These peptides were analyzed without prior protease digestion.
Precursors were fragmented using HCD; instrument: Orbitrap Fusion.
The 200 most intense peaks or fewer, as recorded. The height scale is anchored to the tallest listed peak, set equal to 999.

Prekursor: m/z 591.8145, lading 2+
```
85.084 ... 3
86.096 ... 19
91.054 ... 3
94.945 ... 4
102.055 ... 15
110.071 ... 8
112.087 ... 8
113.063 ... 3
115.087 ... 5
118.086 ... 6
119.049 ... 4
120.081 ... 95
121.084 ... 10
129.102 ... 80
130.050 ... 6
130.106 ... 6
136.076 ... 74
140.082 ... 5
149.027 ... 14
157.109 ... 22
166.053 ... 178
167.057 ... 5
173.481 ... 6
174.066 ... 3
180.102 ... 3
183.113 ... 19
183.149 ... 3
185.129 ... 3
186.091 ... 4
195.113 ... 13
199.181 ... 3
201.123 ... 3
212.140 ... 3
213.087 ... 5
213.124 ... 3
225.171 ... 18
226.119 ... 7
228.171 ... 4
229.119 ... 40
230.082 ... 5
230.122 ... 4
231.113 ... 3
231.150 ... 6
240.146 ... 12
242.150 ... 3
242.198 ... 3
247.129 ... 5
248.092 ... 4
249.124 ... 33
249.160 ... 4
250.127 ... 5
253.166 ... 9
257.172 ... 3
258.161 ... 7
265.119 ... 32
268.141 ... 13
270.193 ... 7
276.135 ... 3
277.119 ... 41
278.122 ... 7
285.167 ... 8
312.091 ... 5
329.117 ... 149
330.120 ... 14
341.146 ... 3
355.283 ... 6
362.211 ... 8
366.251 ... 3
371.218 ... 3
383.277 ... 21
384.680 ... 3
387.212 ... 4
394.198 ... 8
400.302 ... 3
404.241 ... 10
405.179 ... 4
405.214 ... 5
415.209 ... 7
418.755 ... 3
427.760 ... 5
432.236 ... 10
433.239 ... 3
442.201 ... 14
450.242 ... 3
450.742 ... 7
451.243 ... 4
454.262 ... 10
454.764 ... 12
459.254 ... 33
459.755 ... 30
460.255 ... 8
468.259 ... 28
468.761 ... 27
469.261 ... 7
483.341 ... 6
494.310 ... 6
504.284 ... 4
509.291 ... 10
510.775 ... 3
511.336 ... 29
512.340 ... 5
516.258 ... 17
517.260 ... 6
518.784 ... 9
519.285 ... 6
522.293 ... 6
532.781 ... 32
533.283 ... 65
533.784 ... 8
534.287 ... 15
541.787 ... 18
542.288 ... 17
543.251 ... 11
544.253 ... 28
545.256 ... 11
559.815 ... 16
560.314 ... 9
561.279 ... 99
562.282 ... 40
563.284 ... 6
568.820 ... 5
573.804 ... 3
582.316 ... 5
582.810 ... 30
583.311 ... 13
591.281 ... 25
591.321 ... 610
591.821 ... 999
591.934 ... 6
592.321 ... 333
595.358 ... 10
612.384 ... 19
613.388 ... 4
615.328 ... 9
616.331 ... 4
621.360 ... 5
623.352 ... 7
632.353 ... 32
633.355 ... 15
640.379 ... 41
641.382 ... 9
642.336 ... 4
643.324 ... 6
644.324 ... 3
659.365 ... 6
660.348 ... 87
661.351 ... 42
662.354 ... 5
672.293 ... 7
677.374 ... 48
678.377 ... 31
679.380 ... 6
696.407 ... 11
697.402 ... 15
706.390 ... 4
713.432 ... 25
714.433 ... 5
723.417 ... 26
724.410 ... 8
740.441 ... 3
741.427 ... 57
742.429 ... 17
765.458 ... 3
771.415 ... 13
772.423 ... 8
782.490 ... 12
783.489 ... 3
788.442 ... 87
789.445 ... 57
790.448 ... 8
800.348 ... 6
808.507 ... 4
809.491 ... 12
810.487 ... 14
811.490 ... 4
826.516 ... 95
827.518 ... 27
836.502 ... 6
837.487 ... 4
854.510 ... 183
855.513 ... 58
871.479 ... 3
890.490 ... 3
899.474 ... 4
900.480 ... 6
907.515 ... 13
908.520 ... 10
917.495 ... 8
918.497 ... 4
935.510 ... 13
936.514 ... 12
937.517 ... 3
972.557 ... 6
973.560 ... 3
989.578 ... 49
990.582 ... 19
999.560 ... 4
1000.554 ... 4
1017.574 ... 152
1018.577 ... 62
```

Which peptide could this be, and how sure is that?
RLLQETLYM[Oxidation]
ID confidence: 99%

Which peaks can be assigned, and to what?
86.10 = imm. L/I, 102.06 = imm. E, 112.09 = imm. R-NH3, 136.08 = imm. Y, 166.05 = y1, 167.06 = y1 iso1, 242.15 = internal-LQ, 242.20 = a2, 253.17 = b2-NH3, 265.12 = y2-CH4SO, 270.19 = b2, 329.12 = y2, 330.12 = y2 iso1, 355.28 = a3, 362.21 = b6-H2O²⁺, 366.25 = b3-NH3, 371.22 = b6²⁺, 383.28 = b3, 418.76 = b7-H2O²⁺, 427.76 = b7²⁺, 442.20 = y3, 483.34 = a4, 494.31 = b4-NH3, 509.29 = b8²⁺, 511.34 = b4, 512.34 = b4 iso1, 543.25 = y4, 559.82 = prec-CH4SO²⁺, 560.31 = prec-CH4SO²⁺ iso1, 582.81 = prec-H2O²⁺, 583.31 = prec-H2O²⁺ iso1, 612.38 = a5, 613.39 = a5 iso1, 623.35 = b5-NH3, 640.38 = b5, 641.38 = b5 iso1, 672.29 = y5, 713.43 = a6, 714.43 = a6 iso1, 723.42 = b6-H2O, 741.43 = b6, 742.43 = b6 iso1, 800.35 = y6, 826.52 = a7, 827.52 = a7 iso1, 836.50 = b7-H2O, 837.49 = b7-NH3, 854.51 = b7, 855.51 = b7 iso1, 989.58 = a8, 990.58 = a8 iso1, 999.56 = b8-H2O, 1000.55 = b8-NH3, 1017.57 = b8, 1018.58 = b8 iso1
Likely co-fragmented peptide: RQFEVKFEV, 2+, precursor 591.32. Ions: 118.09 = y1, 247.13 = y2, 285.17 = b2, 394.20 = y3, 432.24 = b3, 522.29 = y4, 561.28 = b4, 621.36 = y5, 660.35 = b5, 788.44 = b6, 935.51 = b7